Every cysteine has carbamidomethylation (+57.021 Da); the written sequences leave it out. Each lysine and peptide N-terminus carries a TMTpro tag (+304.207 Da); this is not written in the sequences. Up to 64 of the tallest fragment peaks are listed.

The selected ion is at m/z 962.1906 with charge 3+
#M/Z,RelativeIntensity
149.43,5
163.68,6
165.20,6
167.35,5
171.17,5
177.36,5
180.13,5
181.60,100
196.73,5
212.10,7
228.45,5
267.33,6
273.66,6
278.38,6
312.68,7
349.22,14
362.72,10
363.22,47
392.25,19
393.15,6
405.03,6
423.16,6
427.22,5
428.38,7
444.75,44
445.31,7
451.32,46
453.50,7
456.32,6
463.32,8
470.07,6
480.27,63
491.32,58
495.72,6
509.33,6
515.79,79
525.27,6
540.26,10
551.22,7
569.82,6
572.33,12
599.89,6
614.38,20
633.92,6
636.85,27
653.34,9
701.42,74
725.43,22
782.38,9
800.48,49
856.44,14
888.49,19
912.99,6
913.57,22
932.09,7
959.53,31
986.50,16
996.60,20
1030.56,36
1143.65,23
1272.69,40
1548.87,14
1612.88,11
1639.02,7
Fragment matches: 451.32 [y1]; 614.38 [y2]; 701.42 [y3]; 800.48 [y4]; 913.57 [y5]; 1612.88 [y12]; 392.25 [b1]; 491.32 [b2]; 725.43 [b4]; 363.22 [b4++]; 888.49 [b5]; 444.75 [b5++]; 959.53 [b6]; 480.27 [b6++]; 1030.56 [b7]; 515.79 [b7++]; 1143.65 [b8]; 572.33 [b8++]; 1272.69 [b9]; 636.85 [b9++]; 856.44 [b14++]; 912.99 [b15++]; 986.50 [b16++]; 996.60 [y6-CH4SO]; 1548.87 [y12-CH4SO]; 463.32 [a2]; 212.10 [internal PN]; 540.26 [internal PHYAA]; 653.34 [internal PHYAAI]
Candidate: SVPHYAAIEPNGNGLM[+15.9949]IVSYK, 0.99
Modifications: oxidation on M16 | Mass error: +1.7 ppm | Share of listed intensity explained: 73% | Measured neutral mass: 2883.550 Da

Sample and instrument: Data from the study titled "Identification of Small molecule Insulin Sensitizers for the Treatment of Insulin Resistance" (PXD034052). The material is from Mus musculus. The sample: multiplex: pooled TMTpro-16plex channels of mixed experimental conditions. Enzyme used for proteolysis: trypsin. Measured on Orbitrap Eclipse (HCD).